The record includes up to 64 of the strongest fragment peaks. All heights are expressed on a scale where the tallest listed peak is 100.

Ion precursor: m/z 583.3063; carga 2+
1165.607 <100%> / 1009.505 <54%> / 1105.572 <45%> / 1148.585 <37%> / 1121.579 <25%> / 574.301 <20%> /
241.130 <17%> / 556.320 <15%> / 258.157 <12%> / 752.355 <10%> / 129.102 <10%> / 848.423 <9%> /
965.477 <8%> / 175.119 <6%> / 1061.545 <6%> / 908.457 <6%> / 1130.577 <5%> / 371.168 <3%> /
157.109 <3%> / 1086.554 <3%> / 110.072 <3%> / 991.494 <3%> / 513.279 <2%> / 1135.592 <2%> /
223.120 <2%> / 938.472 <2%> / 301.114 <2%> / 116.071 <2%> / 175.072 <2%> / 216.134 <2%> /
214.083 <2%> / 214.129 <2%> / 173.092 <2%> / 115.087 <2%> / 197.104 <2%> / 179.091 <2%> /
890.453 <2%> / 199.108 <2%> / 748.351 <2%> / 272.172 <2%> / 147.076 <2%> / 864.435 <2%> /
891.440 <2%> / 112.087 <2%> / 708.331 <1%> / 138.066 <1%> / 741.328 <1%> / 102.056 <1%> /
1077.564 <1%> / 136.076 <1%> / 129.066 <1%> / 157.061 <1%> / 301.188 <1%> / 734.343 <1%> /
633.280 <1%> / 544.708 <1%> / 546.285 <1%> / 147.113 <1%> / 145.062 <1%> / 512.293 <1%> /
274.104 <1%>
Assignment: RTDFVDRTR
Assignment confidence: 95%
Calculated monoisotopic mass: 1164.6000 Da | Share of listed intensity explained: 49% | Backbone bonds with an ion: 5 of 8 | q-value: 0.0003 | Protein match: Sushi, nidogen and EGF-like domain-containing protein 1 (SNED1, Q8TER0) | Protein positions: 954-962 | Precursor neutral mass: 1164.598 Da | Order not fixed by the main ion series: D3-D6
Peak labels: imm R-NH3 = 112.09; y1-H2O = 157.11; y1 = 175.12; b2-NH3 = 241.13; b2 = 258.16; precursor-H2O++ = 574.30; b6 = 734.34; b7 = 890.45; y7-NH3 = 891.44; y7 = 908.46; b8 = 991.49; y8 = 1009.51; precursor = 1165.61

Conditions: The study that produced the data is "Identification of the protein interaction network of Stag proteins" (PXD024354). This one is from Homo sapiens. Sample details: strain: HCT116 RAD21-mAID-mClover OsTIR1; material: chromatin-bound protein immunoprecipitate. Proteins were digested with trypsin. Spectra from Q Exactive. Processing: isotope clusters collapsed and converted to charge 1; other peaks left as measured.